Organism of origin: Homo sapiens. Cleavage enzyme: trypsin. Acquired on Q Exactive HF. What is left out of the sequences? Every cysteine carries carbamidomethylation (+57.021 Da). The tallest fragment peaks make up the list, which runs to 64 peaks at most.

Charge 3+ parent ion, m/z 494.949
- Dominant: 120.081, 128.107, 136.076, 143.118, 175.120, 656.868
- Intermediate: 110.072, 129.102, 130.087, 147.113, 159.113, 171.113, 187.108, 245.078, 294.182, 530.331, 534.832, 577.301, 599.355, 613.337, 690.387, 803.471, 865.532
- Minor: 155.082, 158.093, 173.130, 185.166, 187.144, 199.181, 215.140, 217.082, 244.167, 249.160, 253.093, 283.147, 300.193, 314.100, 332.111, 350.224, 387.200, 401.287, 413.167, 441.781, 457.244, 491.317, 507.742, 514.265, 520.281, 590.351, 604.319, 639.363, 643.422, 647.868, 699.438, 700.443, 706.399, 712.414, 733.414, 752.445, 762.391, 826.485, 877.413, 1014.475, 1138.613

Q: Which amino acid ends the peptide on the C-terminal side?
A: Arginine, i.e. R.

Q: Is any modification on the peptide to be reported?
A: The answer is no.

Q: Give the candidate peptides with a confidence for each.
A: AVDESVLLLRPDR (prob. 99%)

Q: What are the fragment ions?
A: 656.868 is y11++ | 143.118 is a2 | 175.120 is y1 | 599.355 is y10++ | 534.832 is y9++ | 171.113 is b2 | 865.532 is y7-NH3 | 387.200 is y3 | 752.445 is y6-NH3 | 639.363 is y5-NH3 | 314.100 is internal DES-H2O | 332.111 is internal DES | 158.093 is y1-NH3 | 300.193 is internal SVL | 706.399 is y12++ | 590.351 is y10-H2O++ | 441.781 is y7++ | 647.868 is y11-H2O++ | 491.317 is y8++